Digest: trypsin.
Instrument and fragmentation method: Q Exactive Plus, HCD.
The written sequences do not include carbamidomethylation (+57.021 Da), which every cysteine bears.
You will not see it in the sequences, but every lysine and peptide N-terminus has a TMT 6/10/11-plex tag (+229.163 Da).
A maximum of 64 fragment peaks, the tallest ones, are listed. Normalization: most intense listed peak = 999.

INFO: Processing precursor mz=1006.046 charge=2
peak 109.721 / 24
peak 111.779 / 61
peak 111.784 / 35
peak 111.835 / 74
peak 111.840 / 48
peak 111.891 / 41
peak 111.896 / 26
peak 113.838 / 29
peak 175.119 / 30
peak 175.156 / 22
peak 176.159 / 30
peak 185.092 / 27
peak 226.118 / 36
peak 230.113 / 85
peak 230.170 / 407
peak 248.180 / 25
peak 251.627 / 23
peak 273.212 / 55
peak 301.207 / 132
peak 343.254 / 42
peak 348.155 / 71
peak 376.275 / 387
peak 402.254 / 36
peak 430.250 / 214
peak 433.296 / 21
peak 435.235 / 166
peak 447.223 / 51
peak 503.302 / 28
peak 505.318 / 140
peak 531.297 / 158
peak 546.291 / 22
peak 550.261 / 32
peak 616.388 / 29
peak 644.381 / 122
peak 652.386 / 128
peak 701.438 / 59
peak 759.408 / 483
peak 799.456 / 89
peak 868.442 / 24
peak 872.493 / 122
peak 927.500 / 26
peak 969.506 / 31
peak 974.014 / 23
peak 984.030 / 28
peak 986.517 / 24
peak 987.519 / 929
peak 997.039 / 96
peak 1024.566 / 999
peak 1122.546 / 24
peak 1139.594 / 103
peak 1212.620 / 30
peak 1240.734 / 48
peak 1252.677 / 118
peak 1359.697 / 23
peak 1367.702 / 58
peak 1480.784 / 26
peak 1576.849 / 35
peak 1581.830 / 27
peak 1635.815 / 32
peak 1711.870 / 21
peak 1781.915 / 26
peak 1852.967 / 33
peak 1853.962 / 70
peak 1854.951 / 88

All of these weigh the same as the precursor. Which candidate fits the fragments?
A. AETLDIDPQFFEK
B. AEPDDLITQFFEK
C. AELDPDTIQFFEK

A, namely AETLDIDPQFFEK. Series b and y, matched ions: 20 for A, 11 for B and 11 for C.

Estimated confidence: confident
Peaks accounted for:
int(PQ)	226.12
tag ion	230.17
a1+	273.21
b1+	301.21
y1+	376.28
a2+	402.25
b2+	430.25
a3+	503.30
y2+	505.32
b3+	531.30
a4+	616.39
b4+	644.38
y3+	652.39
b5+	759.41
y4+	799.46
b6+	872.49
b7-H2O+	969.51
b7+	987.52
p-H2O++	997.04
y6+	1024.57
y7+	1139.59
b9+	1212.62
y8+	1252.68
b10+	1359.70
y9+	1367.70
y10+	1480.78
y11+	1581.83
b12+	1635.82